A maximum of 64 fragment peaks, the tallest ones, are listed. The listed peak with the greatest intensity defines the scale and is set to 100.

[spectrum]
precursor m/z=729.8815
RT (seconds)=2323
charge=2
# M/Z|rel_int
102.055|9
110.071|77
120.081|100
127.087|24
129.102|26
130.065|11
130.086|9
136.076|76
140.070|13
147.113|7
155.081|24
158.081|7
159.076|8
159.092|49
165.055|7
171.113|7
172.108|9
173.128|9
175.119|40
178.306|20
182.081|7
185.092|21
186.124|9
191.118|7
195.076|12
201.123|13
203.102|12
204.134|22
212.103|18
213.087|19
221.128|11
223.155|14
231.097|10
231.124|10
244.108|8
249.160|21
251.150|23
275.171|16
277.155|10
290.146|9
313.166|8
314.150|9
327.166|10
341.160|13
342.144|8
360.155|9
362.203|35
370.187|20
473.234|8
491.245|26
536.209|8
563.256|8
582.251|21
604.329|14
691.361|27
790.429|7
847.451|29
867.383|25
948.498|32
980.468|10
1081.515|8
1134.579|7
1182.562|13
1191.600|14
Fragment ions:
y1 147.113
y2 204.134
y3 275.171
y4 362.203
y5 491.245
y6 604.329
y7 691.361
y8 790.429
y9 847.451
y10 948.498
y11 1134.579
y12 1191.600
b2 171.113
y1-H2O 129.102
y1-NH3 130.086
y2-H2O 186.124
y5-H2O 473.234
int. GPG 212.103
int. PGW 341.160
immonium E 102.055
immonium W 159.092
Candidates:
1. LGPGWTGVSIESAGK (prob. 0.99)
Mods: none
Precursor error: -2.1 ppm
Bond coverage: 13 of 14
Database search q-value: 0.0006
Organism: Scylla paramamosain
Likely co-fragmented peptide: IYTTLGIDYEDR/2 at m/z 729.86, with y1 175.119, b2 277.155, y2 290.146, y4 582.251, y7 867.383, y8 980.468, y9 1081.515, y10 1182.562

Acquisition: The sample analysed here came from Scylla paramamosain. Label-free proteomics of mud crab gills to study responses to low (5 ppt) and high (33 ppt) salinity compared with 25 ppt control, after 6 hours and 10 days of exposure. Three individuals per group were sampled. Cleavage enzyme: trypsin. The mass spectrometer used was Orbitrap Fusion Lumos, with HCD as the fragmentation method.